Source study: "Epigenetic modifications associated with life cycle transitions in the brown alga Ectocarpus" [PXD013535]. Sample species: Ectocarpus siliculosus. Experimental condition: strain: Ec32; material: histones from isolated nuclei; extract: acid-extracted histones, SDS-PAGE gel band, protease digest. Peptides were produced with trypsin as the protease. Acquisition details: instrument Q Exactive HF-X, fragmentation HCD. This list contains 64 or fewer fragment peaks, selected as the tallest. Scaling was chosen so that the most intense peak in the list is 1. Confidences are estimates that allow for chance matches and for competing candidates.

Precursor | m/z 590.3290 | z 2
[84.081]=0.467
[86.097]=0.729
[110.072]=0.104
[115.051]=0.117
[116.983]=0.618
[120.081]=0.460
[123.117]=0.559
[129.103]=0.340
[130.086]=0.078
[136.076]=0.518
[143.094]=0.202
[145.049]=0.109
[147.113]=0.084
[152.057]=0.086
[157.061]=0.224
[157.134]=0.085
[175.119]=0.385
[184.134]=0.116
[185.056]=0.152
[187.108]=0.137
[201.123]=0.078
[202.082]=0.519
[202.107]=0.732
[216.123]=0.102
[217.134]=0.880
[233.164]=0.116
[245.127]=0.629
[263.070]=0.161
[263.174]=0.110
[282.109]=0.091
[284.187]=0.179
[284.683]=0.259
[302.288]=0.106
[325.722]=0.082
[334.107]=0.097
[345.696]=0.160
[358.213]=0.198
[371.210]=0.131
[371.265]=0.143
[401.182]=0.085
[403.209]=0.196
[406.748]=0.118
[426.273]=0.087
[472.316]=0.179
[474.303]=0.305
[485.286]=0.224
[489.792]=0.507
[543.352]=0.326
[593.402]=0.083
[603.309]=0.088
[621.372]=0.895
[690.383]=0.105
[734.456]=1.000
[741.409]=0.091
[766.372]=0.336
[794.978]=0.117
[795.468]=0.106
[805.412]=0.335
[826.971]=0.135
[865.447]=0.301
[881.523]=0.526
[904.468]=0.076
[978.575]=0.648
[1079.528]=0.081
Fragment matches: y1 = 175.119; y4 = 474.303; y5 = 621.372; y6 = 734.456; y7 = 881.523; y8 = 978.575; y8++ = 489.792; b2 = 202.082; b2-NH3 = 185.056; b3-NH3 = 282.109; internal PFL = 358.213; imm(L/I) = 86.097; imm(F) = 120.081
Candidate peptides:
- SNPFLFSIVR | 99%
Modified residues: none
Error: -1.1 ppm
Share of listed intensity explained: 37%
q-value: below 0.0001
Organism: Ectocarpus siliculosus
Observed mass: 1178.643 Da